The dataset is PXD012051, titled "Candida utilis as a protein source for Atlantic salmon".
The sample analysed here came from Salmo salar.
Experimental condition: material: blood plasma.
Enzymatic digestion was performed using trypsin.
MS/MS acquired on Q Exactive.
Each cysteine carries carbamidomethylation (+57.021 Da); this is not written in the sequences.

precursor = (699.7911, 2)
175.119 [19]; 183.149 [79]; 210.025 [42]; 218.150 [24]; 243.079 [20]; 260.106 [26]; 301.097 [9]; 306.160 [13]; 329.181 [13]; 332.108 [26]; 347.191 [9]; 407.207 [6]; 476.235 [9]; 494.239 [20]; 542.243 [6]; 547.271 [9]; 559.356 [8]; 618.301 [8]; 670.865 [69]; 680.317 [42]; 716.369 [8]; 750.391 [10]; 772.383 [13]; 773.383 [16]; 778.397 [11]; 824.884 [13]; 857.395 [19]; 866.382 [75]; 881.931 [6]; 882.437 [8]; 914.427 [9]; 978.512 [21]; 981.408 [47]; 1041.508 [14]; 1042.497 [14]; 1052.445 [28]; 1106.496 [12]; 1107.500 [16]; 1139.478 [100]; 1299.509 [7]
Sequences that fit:
- VCSADGEWSTMR 99%
Molecular formula: C56H87N17O21S2 | Calculated mass: 1397.5704 Da | Mass error: -2.0 ppm | Share of listed intensity explained: 42% | Backbone bonds with an ion: 10 of 11 | From protein: C3/C5 convertase (si:ch1073-280e3.1, A0A1S3NRD5) | Protein's organism: Salmo salar | Stretches of unproven order: G6-E7
Explained peaks:
175.119  y1
260.106  b2
306.160  y2
407.207  y3
494.239  y4
680.317  y5
866.382  y7
981.408  y8
1052.445  y9
1139.478  y10
1299.509  y11